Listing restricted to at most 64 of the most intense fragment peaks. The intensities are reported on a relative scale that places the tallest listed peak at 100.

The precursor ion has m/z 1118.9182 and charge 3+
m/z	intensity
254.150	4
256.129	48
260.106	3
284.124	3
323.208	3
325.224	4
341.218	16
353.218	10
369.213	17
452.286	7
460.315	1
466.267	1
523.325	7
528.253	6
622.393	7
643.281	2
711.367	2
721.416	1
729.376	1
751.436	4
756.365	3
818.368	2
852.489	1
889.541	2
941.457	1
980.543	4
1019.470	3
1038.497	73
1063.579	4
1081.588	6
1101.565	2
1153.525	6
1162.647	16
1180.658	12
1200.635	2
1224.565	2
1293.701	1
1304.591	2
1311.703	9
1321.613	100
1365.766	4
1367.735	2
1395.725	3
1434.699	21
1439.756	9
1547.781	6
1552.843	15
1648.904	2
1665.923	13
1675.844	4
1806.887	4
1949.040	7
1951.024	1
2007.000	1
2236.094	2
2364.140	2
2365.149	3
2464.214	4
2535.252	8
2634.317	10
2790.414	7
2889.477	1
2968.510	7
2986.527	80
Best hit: [+27.9949]-LGGIPVGVVAVETQTVMQIIPADPGQLDSHER (prob. 0.85)
Mods: formylation on the N-terminus; Molecular formula: C146H240N40O48S; Theoretical neutral mass: 3353.7289 Da; Intensity explained: 76%; Backbone bonds with an ion: 21 of 31; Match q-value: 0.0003; Neutral mass: 3353.733 Da
Annotation: int(PVG) 254.150 | b3 256.129 | int(MQ) 260.106 | int(PAD) 284.124 | a4 341.218 | int(PVGV) 353.218 | b4 369.213 | int(QIIP) 452.286 | b5 466.267 | int(PVGVVA) 523.325 | y4 528.253 | y5 643.281 | y6 756.365 | y9 1038.497 | y10 1153.525 | y11 1224.565 | y12-NH3 1304.591 | y12 1321.613 | y13 1434.699 | y14 1547.781 | y15 1675.844 | y16 1806.887 | y18 2007.000 | y20 2236.094 | y21 2365.149 | y22 2464.214 | y23 2535.252 | y24 2634.317 | y26 2790.414 | y27 2889.477 | y28-H2O 2968.510 | y28 2986.527

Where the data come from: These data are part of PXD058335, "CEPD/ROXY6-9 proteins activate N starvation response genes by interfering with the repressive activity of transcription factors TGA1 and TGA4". Source organism: Arabidopsis thaliana. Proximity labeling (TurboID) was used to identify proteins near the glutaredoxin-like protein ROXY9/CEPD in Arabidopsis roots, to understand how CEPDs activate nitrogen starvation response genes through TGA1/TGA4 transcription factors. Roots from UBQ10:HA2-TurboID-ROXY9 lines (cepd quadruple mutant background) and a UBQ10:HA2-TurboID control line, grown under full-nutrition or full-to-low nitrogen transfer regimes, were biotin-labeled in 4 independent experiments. The sample: strain: Col-0; material: root; treatment: biotin 150 µM, 1 h; extract: streptavidin pull-down of biotinylated proteins. The peptides come from proteins digested with trypsin. Data acquired on Q Exactive HF. Fragments with a clear isotope pattern were recalculated as singly charged ions.